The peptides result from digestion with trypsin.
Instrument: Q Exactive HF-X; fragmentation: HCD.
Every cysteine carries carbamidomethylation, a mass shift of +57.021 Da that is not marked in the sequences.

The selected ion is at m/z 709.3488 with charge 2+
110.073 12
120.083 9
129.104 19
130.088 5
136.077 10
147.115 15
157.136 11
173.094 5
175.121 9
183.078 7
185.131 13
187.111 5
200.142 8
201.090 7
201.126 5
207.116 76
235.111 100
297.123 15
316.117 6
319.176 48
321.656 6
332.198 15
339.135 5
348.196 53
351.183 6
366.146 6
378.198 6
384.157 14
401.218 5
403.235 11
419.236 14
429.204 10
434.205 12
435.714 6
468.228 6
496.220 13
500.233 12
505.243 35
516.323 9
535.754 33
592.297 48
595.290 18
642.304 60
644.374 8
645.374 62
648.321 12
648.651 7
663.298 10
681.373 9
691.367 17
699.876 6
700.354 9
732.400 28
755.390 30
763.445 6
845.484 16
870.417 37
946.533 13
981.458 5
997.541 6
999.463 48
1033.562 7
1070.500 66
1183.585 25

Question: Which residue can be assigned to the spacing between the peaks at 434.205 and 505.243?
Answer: For a gap of 71.038, the match is alanine (A), with residue mass 71.037.

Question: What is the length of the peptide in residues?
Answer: The peptide has 13 residues.

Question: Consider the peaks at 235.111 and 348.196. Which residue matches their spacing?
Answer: That is a gap of 113.085, so it matches leucine or isoleucine (L/I) (residue mass 113.084).

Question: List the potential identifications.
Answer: SFLAEDIHADGSR
Confidence in the match: 99%

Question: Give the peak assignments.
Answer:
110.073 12 immonium H
120.083 9 immonium F
129.104 19 ?
130.088 5 ?
136.077 10 ?
147.115 15 ?
157.136 11 internal LA-CO
173.094 5 internal AE-CO
175.121 9 y1
183.078 7 internal AE-H2O
185.131 13 internal LA
187.111 5 ?
200.142 8 ?
201.090 7 internal AE
201.126 5 ?
207.116 76 a2
235.111 100 b2
297.123 15 ?
316.117 6 internal AED
319.176 48 y3
321.656 6 y6++
332.198 15 ?
339.135 5 ?
348.196 53 b3
351.183 6 ?
366.146 6 ?
378.198 6 y7++
384.157 14 ?
401.218 5 ?
403.235 11 ?
419.236 14 b4
429.204 10 internal LAED
434.205 12 y4
435.714 6 y8++
468.228 6 ?
496.220 13 ?
500.233 12 y9++
505.243 35 y5
516.323 9 ?
535.754 33 y10++
592.297 48 y11++
595.290 18 ?
642.304 60 y6
644.374 8 ?
645.374 62 ?
648.321 12 ?
648.651 7 ?
663.298 10 ?
681.373 9 ?
691.367 17 ?
699.876 6 ?
700.354 9 ?
732.400 28 ?
755.390 30 y7
763.445 6 ?
845.484 16 ?
870.417 37 y8
946.533 13 ?
981.458 5 y9-H2O
997.541 6 ?
999.463 48 y9
1033.562 7 ?
1070.500 66 y10
1183.585 25 y11

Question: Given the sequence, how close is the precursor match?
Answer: Expected m/z 709.3390; deviation +13.9 ppm.

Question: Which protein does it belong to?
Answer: Beta-ketoacyl-[acyl-carrier-protein] synthase III (fabH, A0AAW8RF71, Carnobacterium divergens), residues 173 to 185.